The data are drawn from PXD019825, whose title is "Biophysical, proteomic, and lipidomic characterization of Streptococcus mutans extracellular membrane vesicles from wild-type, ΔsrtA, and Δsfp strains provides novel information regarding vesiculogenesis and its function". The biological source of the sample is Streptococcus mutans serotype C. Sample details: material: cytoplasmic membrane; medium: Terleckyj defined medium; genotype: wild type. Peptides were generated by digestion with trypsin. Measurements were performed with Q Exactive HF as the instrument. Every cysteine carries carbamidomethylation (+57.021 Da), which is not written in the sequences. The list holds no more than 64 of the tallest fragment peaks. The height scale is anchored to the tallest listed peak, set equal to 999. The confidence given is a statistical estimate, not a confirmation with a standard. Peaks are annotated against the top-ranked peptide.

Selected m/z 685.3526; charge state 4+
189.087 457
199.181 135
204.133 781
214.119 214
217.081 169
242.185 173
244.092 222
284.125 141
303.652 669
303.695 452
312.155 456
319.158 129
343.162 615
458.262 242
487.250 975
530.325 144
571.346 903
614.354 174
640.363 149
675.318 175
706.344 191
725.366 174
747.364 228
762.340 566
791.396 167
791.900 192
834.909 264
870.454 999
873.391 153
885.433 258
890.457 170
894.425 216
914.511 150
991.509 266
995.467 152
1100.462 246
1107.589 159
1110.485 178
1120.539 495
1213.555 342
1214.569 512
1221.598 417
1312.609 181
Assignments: none made
Call: unidentified